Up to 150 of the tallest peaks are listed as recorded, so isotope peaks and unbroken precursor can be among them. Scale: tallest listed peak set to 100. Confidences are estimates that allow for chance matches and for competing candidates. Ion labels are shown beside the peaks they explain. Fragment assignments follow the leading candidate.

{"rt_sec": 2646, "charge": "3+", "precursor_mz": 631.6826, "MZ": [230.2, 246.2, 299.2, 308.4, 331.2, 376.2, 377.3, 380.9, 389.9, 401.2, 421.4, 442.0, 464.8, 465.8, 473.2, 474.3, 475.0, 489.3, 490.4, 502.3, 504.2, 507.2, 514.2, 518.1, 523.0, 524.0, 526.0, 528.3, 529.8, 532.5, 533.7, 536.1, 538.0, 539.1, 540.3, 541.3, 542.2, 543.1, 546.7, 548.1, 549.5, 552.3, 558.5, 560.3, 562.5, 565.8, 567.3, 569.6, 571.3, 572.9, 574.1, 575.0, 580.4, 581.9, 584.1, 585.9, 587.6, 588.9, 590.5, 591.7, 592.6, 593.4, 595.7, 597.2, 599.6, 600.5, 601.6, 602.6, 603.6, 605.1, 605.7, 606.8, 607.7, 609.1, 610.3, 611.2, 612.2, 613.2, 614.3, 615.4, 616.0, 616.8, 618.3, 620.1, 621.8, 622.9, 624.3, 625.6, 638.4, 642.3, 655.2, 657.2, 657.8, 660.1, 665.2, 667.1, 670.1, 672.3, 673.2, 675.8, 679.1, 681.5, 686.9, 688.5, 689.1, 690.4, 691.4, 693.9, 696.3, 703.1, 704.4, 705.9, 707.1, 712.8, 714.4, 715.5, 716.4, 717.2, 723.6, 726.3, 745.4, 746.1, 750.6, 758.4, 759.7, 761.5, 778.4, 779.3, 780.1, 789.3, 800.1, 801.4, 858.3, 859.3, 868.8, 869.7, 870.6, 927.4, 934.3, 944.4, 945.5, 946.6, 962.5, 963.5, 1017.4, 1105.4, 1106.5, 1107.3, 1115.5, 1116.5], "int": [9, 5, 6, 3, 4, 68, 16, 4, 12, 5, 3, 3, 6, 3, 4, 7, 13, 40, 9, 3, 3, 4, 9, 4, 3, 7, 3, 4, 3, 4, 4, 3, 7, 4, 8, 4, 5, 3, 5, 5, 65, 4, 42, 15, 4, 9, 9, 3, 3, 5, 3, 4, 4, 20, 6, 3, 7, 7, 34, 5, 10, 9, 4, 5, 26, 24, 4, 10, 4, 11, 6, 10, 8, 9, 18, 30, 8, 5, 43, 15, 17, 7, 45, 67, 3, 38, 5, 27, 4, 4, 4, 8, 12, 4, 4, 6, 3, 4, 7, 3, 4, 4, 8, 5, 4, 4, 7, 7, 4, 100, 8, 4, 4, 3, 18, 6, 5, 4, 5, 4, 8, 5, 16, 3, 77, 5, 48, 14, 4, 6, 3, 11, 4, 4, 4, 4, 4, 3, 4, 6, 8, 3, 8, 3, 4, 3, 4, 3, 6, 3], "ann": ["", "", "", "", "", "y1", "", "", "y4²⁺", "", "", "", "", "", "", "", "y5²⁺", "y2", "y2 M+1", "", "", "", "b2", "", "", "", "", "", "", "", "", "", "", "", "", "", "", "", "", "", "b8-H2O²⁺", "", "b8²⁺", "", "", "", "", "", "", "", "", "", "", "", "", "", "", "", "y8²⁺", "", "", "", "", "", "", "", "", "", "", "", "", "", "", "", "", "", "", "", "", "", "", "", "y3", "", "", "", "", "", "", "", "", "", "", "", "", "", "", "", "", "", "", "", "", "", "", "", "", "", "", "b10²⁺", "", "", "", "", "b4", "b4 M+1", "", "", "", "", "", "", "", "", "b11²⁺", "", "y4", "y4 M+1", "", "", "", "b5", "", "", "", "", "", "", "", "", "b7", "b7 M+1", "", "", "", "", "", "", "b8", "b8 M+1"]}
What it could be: {"(+229.16)-FHTVSGSK(+42.01)C(+57.02)EIK(+229.16)": "firm"}
Elemental formula: C78[13C]8H139N19[15N]2O24S | Precursor mass error: +1.5 ppm | Matched intensity: 40% | Protein: Heterogeneous nuclear ribonucleoprotein A/B (HNRNPAB, Q99729) | Residues: 216-227 | Taxon: Homo sapiens | Observed mass: 1892.026 Da | Residues the ladder does not order: F1-H2, T3-V4, G6-S7

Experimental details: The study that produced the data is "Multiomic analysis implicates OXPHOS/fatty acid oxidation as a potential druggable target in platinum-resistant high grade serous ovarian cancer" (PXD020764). Organism: Homo sapiens. Cell lysates digested, acetyl-lysine peptides enriched with an antibody, TMT-10plex labelled with a pooled bridge channel, analysed by LC-MS/MS on an Orbitrap Fusion. Experimental condition: material: cells; health: high grade serous ovarian cancer; extract: acetyl-lysine peptide enrichment (acetylome); multiplexed conditions: cell line pairs (platinum-sensitive and resistant), carboplatin 8 h, 24 h or vehicle, plus bridge channel. Enzyme used for proteolysis: trypsin. Fragmentation by CID; spectra measured on Orbitrap Fusion. Fragments were measured at unit resolution, so match them within 0.5 m/z.